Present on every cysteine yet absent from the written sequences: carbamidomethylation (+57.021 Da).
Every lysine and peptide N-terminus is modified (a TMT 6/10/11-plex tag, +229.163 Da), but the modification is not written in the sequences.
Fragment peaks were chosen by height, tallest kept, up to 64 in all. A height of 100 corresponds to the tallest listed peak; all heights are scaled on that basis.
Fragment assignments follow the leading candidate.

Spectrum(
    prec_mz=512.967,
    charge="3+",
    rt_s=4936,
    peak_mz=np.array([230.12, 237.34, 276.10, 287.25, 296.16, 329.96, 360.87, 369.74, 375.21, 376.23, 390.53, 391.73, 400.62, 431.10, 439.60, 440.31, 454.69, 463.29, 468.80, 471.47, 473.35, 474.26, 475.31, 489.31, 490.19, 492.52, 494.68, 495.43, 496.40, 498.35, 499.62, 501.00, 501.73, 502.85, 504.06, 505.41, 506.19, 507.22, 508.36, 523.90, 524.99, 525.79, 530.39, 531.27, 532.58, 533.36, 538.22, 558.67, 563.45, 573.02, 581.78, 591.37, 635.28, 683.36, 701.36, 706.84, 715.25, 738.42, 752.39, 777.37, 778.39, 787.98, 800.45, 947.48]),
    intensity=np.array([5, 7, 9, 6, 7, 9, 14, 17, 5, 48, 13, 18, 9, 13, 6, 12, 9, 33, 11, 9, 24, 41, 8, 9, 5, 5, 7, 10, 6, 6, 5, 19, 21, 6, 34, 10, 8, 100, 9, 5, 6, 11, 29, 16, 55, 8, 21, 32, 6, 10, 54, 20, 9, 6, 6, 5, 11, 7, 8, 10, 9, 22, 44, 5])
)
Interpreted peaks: [(376.23, "y1+"), (463.29, "y2+"), (591.37, "y3+"), (296.16, "y3++"), (532.58, "y5++"), (474.26, "b2+"), (538.22, "b5++"), (581.78, "b6++"), (507.22, "precursor-H2O+++"), (475.31, "b2+ 13C")]
Best hit: DEKDQSK
ID confidence: high
Also possible: none close
Chemical formula: C57[13C]12H116N13[15N]3O22; Calculated monoisotopic mass: 1535.8764 Da; Intensity explained: 38%; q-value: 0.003; Protein match: Heterochromatin protein 1-binding protein 3 (HP1BP3, Q5SSJ5); Position in protein: 117-123; Protein's organism: Homo sapiens; Residues whose order the peaks leave open: D1-E2, K3-D4

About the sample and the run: Sample from Homo sapiens. Proteins were proteolysed with trypsin. Instrument: Orbitrap Fusion (fragmentation by CID). Fragments were measured at unit resolution, so match them within 0.5 m/z.